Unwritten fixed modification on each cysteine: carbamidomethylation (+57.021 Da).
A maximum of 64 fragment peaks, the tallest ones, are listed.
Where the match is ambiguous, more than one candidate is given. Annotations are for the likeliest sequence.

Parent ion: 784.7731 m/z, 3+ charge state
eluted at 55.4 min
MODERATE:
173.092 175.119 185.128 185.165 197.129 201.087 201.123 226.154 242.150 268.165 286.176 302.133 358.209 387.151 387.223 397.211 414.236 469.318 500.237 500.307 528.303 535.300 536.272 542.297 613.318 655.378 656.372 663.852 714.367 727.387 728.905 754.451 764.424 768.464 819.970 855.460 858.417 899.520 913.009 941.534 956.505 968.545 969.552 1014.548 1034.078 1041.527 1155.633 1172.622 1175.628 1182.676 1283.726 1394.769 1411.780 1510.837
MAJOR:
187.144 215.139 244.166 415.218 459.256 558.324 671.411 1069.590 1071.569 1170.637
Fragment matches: {"y2+ +PK": 244.166, "y3+ +N": 358.209, "y4+ +T": 459.256, "y5+ +V": 558.324, "y6+ +L": 671.411, "y8+ +DL": 899.520, "y9+ +D": 1014.548, "y10+ +G": 1071.569, "y11+ +V": 1170.637, "y12+ +I": 1283.726, "y13+ +Q": 1411.780, "y14+ +V": 1510.837, "y15++ +K": 819.970, "y17++ +GE": 913.009, "y18++ +I": 969.552, "y19++ +E": 1034.078, "b2+ +LT": 215.139, "b3+ +A": 286.176, "b4+ +E": 415.218, "b5+ +I": 528.303, "b7+ +GE": 714.367, "b9+ +KV": 941.534, "b10+ +Q": 1069.590, "b10++": 535.300, "b11+ +I": 1182.676, "y2-H2O+": 226.154, "b2-H2O+": 197.129, "b3-H2O+": 268.165, "b4-H2O+": 397.211, "a2+": 187.144, "a4+": 387.223, "a5+": 500.307, "internal TA": 173.092, "internal AE": 201.087, "internal VT": 201.123, "internal QI": 242.150, "internal TAE": 302.133, "internal VGDD": 387.151, "internal GEKV": 414.236}
Proposed peptide: LTAEIGEKVQIVGDDLLVTNPK
Confidence: high, 99%
Alternatives: n/a
Modifications: none; Precursor error: +1.1 ppm; Cleavages seen: 17 of 21; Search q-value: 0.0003; Precursor neutral mass: 2351.297 Da

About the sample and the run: Protein cleavage by trypsin. Tandem mass spectra were obtained on Q Exactive HF.